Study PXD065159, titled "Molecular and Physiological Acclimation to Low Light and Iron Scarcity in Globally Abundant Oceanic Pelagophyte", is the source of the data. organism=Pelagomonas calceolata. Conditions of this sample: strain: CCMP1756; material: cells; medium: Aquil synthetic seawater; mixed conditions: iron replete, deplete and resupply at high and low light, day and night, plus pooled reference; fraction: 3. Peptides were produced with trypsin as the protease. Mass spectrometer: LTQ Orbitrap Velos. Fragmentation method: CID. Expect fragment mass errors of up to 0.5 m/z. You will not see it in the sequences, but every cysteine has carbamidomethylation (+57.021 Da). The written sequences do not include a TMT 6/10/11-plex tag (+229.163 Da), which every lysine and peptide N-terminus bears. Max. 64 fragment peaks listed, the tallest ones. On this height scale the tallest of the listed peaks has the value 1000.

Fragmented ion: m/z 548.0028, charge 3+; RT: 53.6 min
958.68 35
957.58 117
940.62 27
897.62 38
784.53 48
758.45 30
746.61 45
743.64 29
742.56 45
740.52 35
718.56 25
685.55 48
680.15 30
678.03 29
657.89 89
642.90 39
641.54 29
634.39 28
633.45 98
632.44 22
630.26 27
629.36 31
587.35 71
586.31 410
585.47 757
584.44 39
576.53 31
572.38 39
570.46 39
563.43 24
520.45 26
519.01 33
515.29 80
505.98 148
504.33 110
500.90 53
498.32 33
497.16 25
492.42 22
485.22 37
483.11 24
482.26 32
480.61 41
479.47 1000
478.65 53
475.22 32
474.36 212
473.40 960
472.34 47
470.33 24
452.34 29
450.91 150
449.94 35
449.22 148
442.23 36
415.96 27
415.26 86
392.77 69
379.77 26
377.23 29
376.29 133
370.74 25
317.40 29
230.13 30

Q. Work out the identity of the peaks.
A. 376.29: y1 +K; 473.40: y2 +P; 685.55: y4 +VL; 742.56: y5 +G; 492.42: y8++ +VAA; 572.38: b4; 758.45: b6 +SV; 379.77: b6++; 415.26: b7++ +A; 450.91: b8++ +A; 957.58: b9 +G; 479.47: b9++; 585.47: b11++ +VL; 377.23: y1 isotope; 474.36: y2 isotope; 958.68: b9 isotope

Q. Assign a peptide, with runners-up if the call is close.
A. GVDASVAAGVLPK
ID confidence: 99%

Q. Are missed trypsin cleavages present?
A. No missed cleavages.